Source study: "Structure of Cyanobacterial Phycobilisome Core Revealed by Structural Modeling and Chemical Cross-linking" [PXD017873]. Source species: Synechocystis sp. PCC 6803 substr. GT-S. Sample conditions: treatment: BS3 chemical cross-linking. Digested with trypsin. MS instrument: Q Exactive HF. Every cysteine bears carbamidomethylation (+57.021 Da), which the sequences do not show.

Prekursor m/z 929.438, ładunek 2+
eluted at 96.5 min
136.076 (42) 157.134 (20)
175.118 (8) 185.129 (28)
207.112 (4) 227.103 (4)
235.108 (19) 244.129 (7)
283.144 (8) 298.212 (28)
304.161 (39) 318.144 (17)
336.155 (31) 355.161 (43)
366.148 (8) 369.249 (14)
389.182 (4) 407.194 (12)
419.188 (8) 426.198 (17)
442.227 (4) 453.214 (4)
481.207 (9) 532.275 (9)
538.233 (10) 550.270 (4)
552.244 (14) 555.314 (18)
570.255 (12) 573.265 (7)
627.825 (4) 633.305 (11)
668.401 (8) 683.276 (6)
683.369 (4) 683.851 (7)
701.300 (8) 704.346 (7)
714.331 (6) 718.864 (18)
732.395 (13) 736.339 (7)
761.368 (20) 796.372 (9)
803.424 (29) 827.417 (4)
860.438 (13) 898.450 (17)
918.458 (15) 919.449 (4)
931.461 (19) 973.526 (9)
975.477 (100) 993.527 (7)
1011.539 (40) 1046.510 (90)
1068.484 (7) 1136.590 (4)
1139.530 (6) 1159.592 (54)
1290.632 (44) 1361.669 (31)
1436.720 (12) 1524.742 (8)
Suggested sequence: YAT(-18.01)YAM(+15.99)LAGDASILDER
Match confidence: very weak, 25%
Lower-ranked matches: none
Precursor neutral mass: 1856.861 Da
Annotated peaks: 975.48 is y9; 1046.51 is y10; 1159.59 is y11; 136.08 is immonium Y; 304.16 is y2; 803.42 is y7; 185.13 is internal-LA; 157.13 is internal-LA-CO; 235.11 is b2; 318.14 is b3; 918.46 is y8; 552.24 is b5; 532.28 is y4; 481.21 is b4; 419.19 is y3; 175.12 is y1; 389.18 is internal-AT(-18.01)YA; 207.11 is a2; 453.21 is a4